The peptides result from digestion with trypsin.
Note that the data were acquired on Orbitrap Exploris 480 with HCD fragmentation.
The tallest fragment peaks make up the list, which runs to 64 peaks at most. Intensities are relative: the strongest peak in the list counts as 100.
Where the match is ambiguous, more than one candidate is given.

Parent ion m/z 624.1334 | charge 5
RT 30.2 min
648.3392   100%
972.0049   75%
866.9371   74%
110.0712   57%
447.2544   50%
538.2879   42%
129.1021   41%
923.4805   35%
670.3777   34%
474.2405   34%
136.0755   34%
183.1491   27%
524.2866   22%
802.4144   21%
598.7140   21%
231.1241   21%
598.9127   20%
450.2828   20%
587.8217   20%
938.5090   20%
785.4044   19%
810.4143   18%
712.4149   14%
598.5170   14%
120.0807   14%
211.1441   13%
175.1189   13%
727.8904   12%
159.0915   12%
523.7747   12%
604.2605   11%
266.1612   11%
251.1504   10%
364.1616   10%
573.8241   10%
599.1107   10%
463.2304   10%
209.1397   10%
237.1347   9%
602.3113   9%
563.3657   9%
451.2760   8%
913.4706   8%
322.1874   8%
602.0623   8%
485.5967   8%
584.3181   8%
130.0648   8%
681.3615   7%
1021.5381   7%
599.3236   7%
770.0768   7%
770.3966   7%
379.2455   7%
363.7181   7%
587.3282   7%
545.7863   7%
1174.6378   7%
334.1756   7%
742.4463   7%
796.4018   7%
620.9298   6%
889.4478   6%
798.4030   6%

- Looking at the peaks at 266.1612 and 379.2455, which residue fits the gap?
  The observed gap, 113.0843, agrees with the residue mass of leucine or isoleucine (L/I), 113.0841.

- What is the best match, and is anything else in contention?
  #1 KHLGYLPEHVPLYDDQRVTEYLKFR | 0.99

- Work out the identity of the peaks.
  110.0712 = immonium H, 120.0807 = immonium F, 136.0755 = immonium Y, 175.1189 = y1, 183.1491 = int. LP-CO, 209.1397 = int. HV-CO, 211.1441 = int. LP, 237.1347 = int. HV, 251.1504 = int. HL, 266.1612 = b2, 322.1874 = y2, 334.1756 = int. LGY, 363.7181 = y5++, 364.1616 = int. PEH, 379.2455 = b3, 447.2544 = y10+++, 450.2828 = y3, 463.2304 = int. PEHV, 485.5967 = y11+++, 538.2879 = b9++, 563.3657 = y4, 587.8217 = b10++, 598.5170 = y24^5, 598.7140 = y24^5 13C, 598.9127 = y24^5 13C2, 599.1107 = y24^5 13C3, 604.2605 = int. PLYDD, 648.3392 = y15+++, 670.3777 = y10++, 681.3615 = y16+++, 712.4149 = b6, 727.8904 = y11++, 785.4044 = y12++, 802.4144 = y19+++, 866.9371 = y13++, 889.4478 = b15++, 913.4706 = y22+++, 923.4805 = y14++, 938.5090 = b8, 972.0049 = y15++, 1021.5381 = y16++, 1174.6378 = b10